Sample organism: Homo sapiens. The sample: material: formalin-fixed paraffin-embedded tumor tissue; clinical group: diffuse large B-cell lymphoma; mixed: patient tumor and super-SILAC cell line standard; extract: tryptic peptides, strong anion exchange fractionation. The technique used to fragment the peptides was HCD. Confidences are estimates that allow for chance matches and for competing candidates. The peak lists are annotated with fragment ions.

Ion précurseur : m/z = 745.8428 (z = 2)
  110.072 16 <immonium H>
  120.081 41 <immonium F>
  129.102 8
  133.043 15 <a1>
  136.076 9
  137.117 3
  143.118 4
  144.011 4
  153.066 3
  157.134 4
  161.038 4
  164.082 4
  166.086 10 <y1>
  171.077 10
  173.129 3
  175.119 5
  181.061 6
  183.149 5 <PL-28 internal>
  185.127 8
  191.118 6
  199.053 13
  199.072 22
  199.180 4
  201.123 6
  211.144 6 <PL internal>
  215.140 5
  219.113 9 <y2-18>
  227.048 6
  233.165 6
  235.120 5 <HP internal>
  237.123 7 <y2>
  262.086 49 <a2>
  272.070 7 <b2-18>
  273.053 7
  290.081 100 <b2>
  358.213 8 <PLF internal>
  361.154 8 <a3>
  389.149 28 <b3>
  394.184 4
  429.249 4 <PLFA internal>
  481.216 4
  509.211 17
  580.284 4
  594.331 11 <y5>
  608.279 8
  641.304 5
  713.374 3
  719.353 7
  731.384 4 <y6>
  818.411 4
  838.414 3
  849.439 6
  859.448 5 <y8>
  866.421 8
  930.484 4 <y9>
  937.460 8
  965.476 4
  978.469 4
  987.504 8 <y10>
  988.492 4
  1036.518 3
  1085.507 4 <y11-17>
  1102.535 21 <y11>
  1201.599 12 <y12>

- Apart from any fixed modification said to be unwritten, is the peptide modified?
  Yes, as follows: carbamidomethylation on C1 and deamidation on N4.

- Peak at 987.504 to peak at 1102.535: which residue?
  The step is 115.031; asparagine (N) with deamidation has residue mass 115.027 and matches it.

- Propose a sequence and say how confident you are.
  C[+57.0215]EVN[+0.9840]GAGAHPLFAF - firm